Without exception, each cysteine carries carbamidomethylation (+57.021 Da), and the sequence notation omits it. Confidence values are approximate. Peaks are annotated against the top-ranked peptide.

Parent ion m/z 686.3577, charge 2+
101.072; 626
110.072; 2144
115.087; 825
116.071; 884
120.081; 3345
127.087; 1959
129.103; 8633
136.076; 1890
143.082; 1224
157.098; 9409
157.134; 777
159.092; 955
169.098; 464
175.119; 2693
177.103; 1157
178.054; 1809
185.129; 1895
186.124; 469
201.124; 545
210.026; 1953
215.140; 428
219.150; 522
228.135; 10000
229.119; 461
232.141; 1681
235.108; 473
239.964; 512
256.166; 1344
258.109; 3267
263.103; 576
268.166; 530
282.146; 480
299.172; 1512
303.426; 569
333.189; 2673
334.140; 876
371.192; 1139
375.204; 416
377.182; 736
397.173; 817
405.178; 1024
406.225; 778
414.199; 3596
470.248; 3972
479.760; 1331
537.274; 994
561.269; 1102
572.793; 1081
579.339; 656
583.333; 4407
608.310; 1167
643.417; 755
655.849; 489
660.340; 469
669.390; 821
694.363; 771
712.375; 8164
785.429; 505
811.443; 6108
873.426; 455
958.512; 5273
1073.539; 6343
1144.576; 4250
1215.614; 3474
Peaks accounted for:
mz,ion
228.14,b(2)
157.10,b(1)
129.10,a(1)
712.38,y(6)
1073.54,y(9)
811.44,y(7)
958.51,y(8)
583.33,y(5)
1144.58,y(10)
470.25,y(4)
414.20,b(4)
1215.61,y(11)
120.08,immonium F
258.11,int. AAD
175.12,y(1)
333.19,y(3)
110.07,immonium H
232.14,y(2)
299.17,b(3)
479.76,y(8)++
143.08,int. AA
608.31,y(11)++
561.27,b(5)
572.79,y(10)++
405.18,int. AADF
537.27,y(9)++
334.14,int. ADF
115.09,int. AA-CO
406.23,y(7)++
694.36,y(6)-H2O
263.10,int. DF
201.12,int. VE-CO
235.11,int. DF-CO
660.34,b(6)
229.12,int. VE
Call: [Carbamyl]-IAADFVELHTGR
How sure: probable
Other possibilities: n/a
Mods: carbamylation on the N-terminus; Chemical formula: C60H94N18O19; Intensity explained: 80%; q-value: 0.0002; Protein: Pyridoxine 5'-phosphate synthase (pdxJ, A0A0S4KTP9); Precursor neutral mass: 1370.701 Da; Order taken from the database: none

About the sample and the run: Material from Candidatus Nitrospira inopinata was analysed. Proteolysis was carried out with trypsin. For these measurements the instrument was Q Exactive HF and fragmentation was done by HCD.